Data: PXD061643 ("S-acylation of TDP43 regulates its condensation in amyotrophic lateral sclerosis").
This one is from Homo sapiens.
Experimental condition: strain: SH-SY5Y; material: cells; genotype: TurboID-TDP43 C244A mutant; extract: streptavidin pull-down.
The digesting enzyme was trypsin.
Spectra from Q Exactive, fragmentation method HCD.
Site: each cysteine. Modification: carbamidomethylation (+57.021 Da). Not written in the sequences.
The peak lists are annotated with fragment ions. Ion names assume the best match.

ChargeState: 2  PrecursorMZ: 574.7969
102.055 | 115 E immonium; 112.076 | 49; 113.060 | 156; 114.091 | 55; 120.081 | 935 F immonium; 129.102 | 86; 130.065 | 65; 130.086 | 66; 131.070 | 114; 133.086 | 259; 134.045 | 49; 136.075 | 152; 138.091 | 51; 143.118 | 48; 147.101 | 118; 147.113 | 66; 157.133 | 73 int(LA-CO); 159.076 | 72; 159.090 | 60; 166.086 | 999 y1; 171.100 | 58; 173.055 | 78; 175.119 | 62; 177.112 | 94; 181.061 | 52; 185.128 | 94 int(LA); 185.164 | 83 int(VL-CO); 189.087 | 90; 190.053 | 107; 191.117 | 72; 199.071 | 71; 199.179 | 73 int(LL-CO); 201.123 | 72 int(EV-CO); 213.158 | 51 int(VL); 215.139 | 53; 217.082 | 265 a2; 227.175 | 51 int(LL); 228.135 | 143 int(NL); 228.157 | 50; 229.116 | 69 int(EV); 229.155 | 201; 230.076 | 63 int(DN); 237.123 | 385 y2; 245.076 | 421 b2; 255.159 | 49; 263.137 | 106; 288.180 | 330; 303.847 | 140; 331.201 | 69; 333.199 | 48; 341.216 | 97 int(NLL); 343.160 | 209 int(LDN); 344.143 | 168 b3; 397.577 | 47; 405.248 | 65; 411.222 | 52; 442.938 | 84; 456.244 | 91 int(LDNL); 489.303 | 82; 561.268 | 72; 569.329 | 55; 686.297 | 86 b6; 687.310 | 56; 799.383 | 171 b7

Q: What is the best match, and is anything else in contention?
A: DEVLDNLLAF - 99%

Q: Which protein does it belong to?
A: V-type proton ATPase subunit G 1 (ATP6V1G1, O75348), residues 93 to 102.